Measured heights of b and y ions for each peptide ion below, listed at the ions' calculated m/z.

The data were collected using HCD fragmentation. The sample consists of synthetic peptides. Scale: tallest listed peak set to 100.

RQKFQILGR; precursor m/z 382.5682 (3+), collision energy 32
173.116 ... 1 "y3^2+"
175.119 ... 26 "y1"
207.135 ... 1 "b3^2+"
229.658 ... 1 "y4^2+"
232.140 ... 34 "y2"
280.669 ... 20 "b4^2+"
285.167 ... 34 "b2"
293.687 ... 1 "y5^2+"
344.698 ... 5 "b5^2+"
345.224 ... 100 "y3"
367.221 ... 1 "y6^2+"
401.240 ... 3 "b6^2+"
413.262 ... 41 "b3"
431.269 ... 1 "y7^2+"
457.782 ... 1 "b7^2+"
458.309 ... 77 "y4"
486.293 ... 1 "b8^2+"
495.298 ... 1 "y8^2+"
560.330 ... 8 "b4"
586.367 ... 24 "y5"
688.389 ... 10 "b5"
733.436 ... 6 "y6"
801.473 ... 1 "b6"
861.531 ... 1 "y7"
989.589 ... 1 "y8"

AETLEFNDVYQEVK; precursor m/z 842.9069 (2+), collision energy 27
147.113 ... 24 "y1"
201.087 ... 64 "b2"
246.181 ... 22 "y2"
302.135 ... 100 "b3"
375.224 ... 22 "y3"
415.219 ... 22 "b4"
497.746 ... 1 "y8^2+"
503.282 ... 27 "y4"
544.261 ... 22 "b5"
571.280 ... 2 "y9^2+"
635.801 ... 4 "y10^2+"
666.346 ... 48 "y5"
691.330 ... 5 "b6"
692.343 ... 5 "y11^2+"
742.867 ... 7 "y12^2+"
765.414 ... 19 "y6"
805.373 ... 1 "b7"
807.388 ... 1 "y13^2+"
880.441 ... 24 "y7"
920.400 ... 3 "b8"
994.484 ... 56 "y8"
1019.468 ... 3 "b9"
1141.552 ... 93 "y9"
1182.531 ... 1 "b10"
1270.595 ... 70 "y10"
1310.590 ... 1 "b11"
1383.679 ... 17 "y11"
1439.633 ... 1 "b12"
1484.727 ... 10 "y12"
1538.701 ... 1 "b13"

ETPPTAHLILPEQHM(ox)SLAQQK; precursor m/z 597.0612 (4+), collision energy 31
147.113 ... 13 "y1"
231.098 ... 11 "b2"
275.171 ... 9 "y2"
438.215 ... 12 "y11^3+"
474.267 ... 9 "y4"
479.742 ... 13 "y8^2+"
587.351 ... 3 "y5"
596.986 ... 4 "y15^3+"
608.293 ... 4 "y10^2+"
654.347 ... 3 "y17^3+"
656.819 ... 100 "y11^2+"
674.383 ... 22 "y6"
686.698 ... 51 "y18^3+"
713.361 ... 47 "y12^2+"
719.049 ... 76 "y19^3+"
769.903 ... 17 "y13^2+"
821.419 ... 11 "y7"
826.445 ... 9 "y14^2+"
958.477 ... 11 "y8"
1312.631 ... 5 "y11"

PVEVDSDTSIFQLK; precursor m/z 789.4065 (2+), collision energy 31
147.113 ... 14 "y1"
197.128 ... 85 "b2"
260.197 ... 18 "y2"
326.171 ... 100 "b3"
388.255 ... 15 "y3"
425.239 ... 22 "b4"
535.324 ... 36 "y4"
540.266 ... 18 "b5"
577.290 ... 1 "y10^2+"
627.298 ... 3 "b6"
648.408 ... 6 "y5"
735.440 ... 9 "y6"
740.880 ... 2 "y13^2+"
742.325 ... 4 "b7"
836.488 ... 17 "y7"
843.373 ... 3 "b8"
930.405 ... 3 "b9"
951.515 ... 8 "y8"
1038.547 ... 23 "y9"
1043.489 ... 4 "b10"
1153.573 ... 42 "y10"
1252.642 ... 30 "y11"
1381.685 ... 47 "y12"
1480.753 ... 10 "y13"

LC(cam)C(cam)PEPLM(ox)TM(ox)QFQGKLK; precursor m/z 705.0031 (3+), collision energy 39
147.113 ... 45 "y1"
260.197 ... 43 "y2"
274.122 ... 100 "b2"
388.292 ... 11 "y3"
434.153 ... 19 "b3"
445.313 ... 47 "y4"
573.372 ... 18 "y5"
622.312 ... 10 "y10^2+"
660.248 ... 12 "b5"
720.440 ... 35 "y6"
727.381 ... 16 "y12^2+"
848.499 ... 17 "y7"
995.534 ... 11 "y8"
1096.582 ... 17 "y9"
1243.617 ... 12 "y10"
1356.701 ... 4 "y11"
1453.754 ... 4 "y12"

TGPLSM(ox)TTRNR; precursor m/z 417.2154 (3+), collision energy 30
159.076 ... 21 "b2"
175.119 ... 6 "y1"
256.129 ... 4 "b3"
273.659 ... 1 "y4^2+"
289.162 ... 2 "y2"
324.183 ... 3 "y5^2+"
397.701 ... 5 "y6^2+"
441.217 ... 82 "y7^2+"
497.759 ... 100 "y8^2+"
538.264 ... 2 "b10^2+"
546.285 ... 49 "y9^2+"
574.796 ... 29 "y10^2+"
647.358 ... 1 "y5"

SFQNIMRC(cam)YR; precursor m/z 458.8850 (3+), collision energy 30
175.119 ... 7 "y1"
235.108 ... 5 "b2"
327.661 ... 2 "y4^2+"
338.182 ... 1 "y2"
393.181 ... 5 "y5^2+"
449.723 ... 5 "y6^2+"
498.213 ... 3 "y3"
506.744 ... 27 "y7^2+"
570.774 ... 100 "y8^2+"
590.293 ... 1 "b5"
644.308 ... 9 "y9^2+"

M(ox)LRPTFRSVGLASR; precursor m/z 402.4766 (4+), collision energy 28
167.098 ... 7 "y3^2+"
175.119 ... 20 "y1"
209.118 ... 1 "b3^2+"
223.640 ... 4 "y4^2+"
261.127 ... 1 "b2"
262.151 ... 42 "y2"
333.188 ... 100 "y3"
387.878 ... 1 "b10^3+"
397.560 ... 4 "y11^3+"
417.228 ... 4 "b3"
423.251 ... 2 "y8^2+"
446.272 ... 8 "y4"
449.593 ... 30 "y12^3+"
459.753 ... 1 "b7^2+"
487.288 ... 55 "y13^3+"
496.785 ... 10 "y9^2+"
503.294 ... 14 "y5"
547.309 ... 11 "y10^2+"
552.803 ... 3 "b9^2+"
581.313 ... 67 "b10^2+"
595.836 ... 27 "y11^2+"
602.362 ... 2 "y6"
615.328 ... 1 "b5"
637.856 ... 13 "b11^2+"
689.394 ... 3 "y7"
845.495 ... 1 "y8"

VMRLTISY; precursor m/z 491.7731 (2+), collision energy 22
182.081 ... 70 "y1"
231.116 ... 3 "b2"
269.113 ... 100 "y2"
301.178 ... 1 "b5^2+"
357.720 ... 2 "b6^2+"
382.197 ... 5 "y3"
401.236 ... 16 "b7^2+"
500.301 ... 3 "b4"
596.329 ... 1 "y5"
601.349 ... 15 "b5"
714.433 ... 83 "b6"
752.430 ... 9 "y6"
801.465 ... 58 "b7"
883.471 ... 4 "y7"

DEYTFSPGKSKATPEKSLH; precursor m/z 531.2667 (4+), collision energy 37
156.077 ... 100 "y1"
245.077 ... 33 "b2"
269.161 ... 9 "y2"
355.695 ... 18 "y6^2+"
356.193 ... 17 "y3"
406.219 ... 4 "y7^2+"
441.738 ... 1 "y8^2+"
460.593 ... 22 "y13^3+"
484.288 ... 5 "y4"
489.604 ... 10 "y14^3+"
538.626 ... 4 "y15^3+"
549.301 ... 5 "y10^2+"
572.309 ... 4 "y16^3+"
613.349 ... 10 "y11^2+"
641.859 ... 9 "y12^2+"
690.386 ... 36 "y13^2+"
710.383 ... 22 "y6"
733.902 ... 17 "y14^2+"
807.436 ... 8 "y15^2+"
811.431 ... 6 "y7"
857.960 ... 4 "y16^2+"
882.468 ... 6 "y8"
1010.563 ... 2 "y9"
1097.595 ... 5 "y10"

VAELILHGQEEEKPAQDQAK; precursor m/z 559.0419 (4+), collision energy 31
147.113 ... 11 "y1"
171.113 ... 44 "b2"
218.150 ... 7 "y2"
300.155 ... 10 "b3"
346.208 ... 10 "y3"
379.196 ... 25 "y7^2+"
413.239 ... 3 "b4"
443.243 ... 8 "y8^2+"
461.235 ... 7 "y4"
507.764 ... 5 "y9^2+"
526.324 ... 1 "b5"
532.253 ... 22 "y14^3+"
569.948 ... 18 "y15^3+"
572.286 ... 6 "y10^2+"
589.294 ... 6 "y5"
607.643 ... 15 "y16^3+"
636.807 ... 3 "y11^2+"
645.337 ... 22 "y17^3+"
660.331 ... 11 "y6"
688.352 ... 22 "y18^3+"
700.836 ... 3 "y12^2+"
712.031 ... 39 "y19^3+"
729.347 ... 42 "y13^2+"
757.384 ... 100 "y7"
797.876 ... 67 "y14^2+"
854.418 ... 37 "y15^2+"
885.479 ... 5 "y8"
910.961 ... 14 "y16^2+"
967.503 ... 6 "y17^2+"
1014.521 ... 4 "y9"
1143.564 ... 2 "y10"
1272.607 ... 2 "y11"
1457.687 ... 4 "y13"